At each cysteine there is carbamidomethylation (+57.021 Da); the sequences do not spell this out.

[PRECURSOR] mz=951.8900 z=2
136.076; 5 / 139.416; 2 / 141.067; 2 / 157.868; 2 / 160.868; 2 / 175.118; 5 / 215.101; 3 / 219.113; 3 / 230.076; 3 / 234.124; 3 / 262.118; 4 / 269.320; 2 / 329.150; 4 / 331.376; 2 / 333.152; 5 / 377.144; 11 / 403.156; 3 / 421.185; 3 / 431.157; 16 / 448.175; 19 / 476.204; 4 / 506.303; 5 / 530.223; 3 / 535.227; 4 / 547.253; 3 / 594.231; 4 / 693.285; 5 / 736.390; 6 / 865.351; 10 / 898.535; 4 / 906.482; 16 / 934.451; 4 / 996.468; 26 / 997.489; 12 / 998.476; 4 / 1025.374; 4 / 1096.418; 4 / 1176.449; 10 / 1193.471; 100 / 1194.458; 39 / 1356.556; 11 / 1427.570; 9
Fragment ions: imm Y = 136.076, b2+ = 215.101, internal FA = 219.113, internal DN = 230.076, internal NF-CO = 234.124, internal NF = 262.118, b3+ = 329.150, internal DNF = 377.144, y3+ = 421.185, b5-NH3+ = 530.223, y4+ = 535.227, b5+ = 547.253, b6-NH3+ = 693.285, y7+ = 865.351, y8+ = 1025.374, y9+ = 1096.418, y10-NH3+ = 1176.449, y10+ = 1193.471, y11+ = 1356.556, y12+ = 1427.570
Sequence: VDNFAYPACSNENCNK
Conf.: very strong, 99%
Formula: C78H115N23O29S2; Matched intensity: 53%; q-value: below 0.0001; Protein: Replication factor A protein 1 (RFA1, P22336); Protein's organism: Saccharomyces cerevisiae; Measured neutral mass: 1901.765 Da; Residues the ladder does not order: V1-D2, S10-E12, C14-K16

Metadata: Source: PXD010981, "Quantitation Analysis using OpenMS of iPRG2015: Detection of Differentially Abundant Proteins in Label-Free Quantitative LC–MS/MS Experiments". The sample was taken from Saccharomyces cerevisiae. Sample conditions: strain: S288c (ATCC 204508); material: tryptic digest of whole cells with spiked-in protein digests; spike-in mixture: sample 1. Protease used: trypsin. Peptides were fragmented with HCD and the spectra were recorded on Q Exactive.